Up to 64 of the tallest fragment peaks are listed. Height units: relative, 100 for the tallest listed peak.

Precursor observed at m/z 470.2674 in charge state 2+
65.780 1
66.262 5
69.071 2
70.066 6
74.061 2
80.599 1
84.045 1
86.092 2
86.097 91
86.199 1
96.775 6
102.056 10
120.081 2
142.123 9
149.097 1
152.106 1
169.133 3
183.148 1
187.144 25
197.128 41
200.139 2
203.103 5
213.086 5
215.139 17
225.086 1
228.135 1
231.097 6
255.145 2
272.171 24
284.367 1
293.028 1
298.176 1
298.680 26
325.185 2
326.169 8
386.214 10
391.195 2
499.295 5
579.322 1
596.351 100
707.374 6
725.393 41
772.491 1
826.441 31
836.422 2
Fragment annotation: y(2) at 272.171; y(3) at 386.214; y(4) at 499.295; y(5) at 596.351; y(5)++ at 298.680; y(6) at 725.393; y(7) at 826.441; b(2) at 215.139; y(2)-NH3 at 255.145; y(5)-NH3 at 579.322; b(2)-H2O at 197.128; b(3)-H2O at 326.169; a(2) at 187.144; LN-CO internal at 200.139; TE-CO internal at 203.103; TE-H2O internal at 213.086; LN internal at 228.135; TE internal at 231.097; PLN internal at 325.185; immonium P at 70.066; immonium T at 74.061; immonium E-H2O at 84.045; immonium L/I at 86.097; immonium E at 102.056
Call: ITEPLNPR
Reliability: favoured
Alternative assignments: LTEPLNPR (outside chance)
These differ only by I and L, which have the same mass.

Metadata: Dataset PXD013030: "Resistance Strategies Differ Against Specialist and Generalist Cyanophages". The sample: organism: Synechococcus; treatment: cyanophage infection. Peptides were produced with trypsin as the protease. Measured on Q Exactive (HCD).